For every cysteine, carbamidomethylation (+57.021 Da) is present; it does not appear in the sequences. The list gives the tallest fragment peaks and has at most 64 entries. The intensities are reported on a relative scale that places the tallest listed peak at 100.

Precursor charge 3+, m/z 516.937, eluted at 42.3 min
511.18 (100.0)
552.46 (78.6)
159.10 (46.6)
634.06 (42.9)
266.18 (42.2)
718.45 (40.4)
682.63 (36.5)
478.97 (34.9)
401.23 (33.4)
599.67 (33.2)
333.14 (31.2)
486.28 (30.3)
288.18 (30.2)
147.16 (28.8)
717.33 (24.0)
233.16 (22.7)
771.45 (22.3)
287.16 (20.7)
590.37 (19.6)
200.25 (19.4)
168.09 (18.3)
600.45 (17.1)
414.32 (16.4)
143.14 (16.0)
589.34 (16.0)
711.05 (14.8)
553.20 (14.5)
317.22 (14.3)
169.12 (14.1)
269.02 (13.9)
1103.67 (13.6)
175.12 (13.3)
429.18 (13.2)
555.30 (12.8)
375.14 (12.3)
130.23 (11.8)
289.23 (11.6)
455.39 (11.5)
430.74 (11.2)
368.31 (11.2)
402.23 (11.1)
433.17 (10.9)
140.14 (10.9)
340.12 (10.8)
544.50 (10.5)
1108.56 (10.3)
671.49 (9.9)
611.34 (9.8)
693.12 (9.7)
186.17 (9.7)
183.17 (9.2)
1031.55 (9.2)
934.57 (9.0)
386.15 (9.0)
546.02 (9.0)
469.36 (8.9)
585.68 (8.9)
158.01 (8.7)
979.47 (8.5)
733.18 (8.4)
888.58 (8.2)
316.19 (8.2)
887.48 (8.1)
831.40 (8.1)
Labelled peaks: 147.16 -> y1 +K | 333.14 -> y2 +W | 671.49 -> y5 +PLQ | 414.32 -> y6++ +R | 478.97 -> y7++ +E | 1103.67 -> y8 +F | 552.46 -> y8++ | 634.06 -> y9++ +Y | 682.63 -> y10++ +P | 711.05 -> y11++ +G | 186.17 -> b2 +QG | 316.19 -> y2-NH3 | 168.09 -> b2-H2O | 266.18 -> b3-NH3 | 429.18 -> b4-NH3 | 430.74 -> b7-H2O++ | 158.01 -> a2 | 511.18 -> prec-H2O+++ | 159.10 -> Imm-W
Proposed peptide: QGPYFERPLQWK
Confidence in the match: near certain, 99%
Mods: none
Explained intensity: 46%
Bond coverage: 9 of 11
Protein: Myomesin-3 (MYOM3, Q5VTT5)
Protein positions: 1118-1129
Taxon: Homo sapiens

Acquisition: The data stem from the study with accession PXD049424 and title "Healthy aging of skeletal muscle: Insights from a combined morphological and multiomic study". The origin of the sample is Homo sapiens. The sample: material: skeletal muscle biopsy; clinical group: healthy (no neuromuscular disorder); extract: whole tissue protein lysate, tryptic digest. Peptides were generated by digestion with trypsin. Spectra were acquired by HCD fragmentation; the instrument was Orbitrap Fusion Lumos. Fragments were measured at unit resolution, so match them within 0.5 m/z.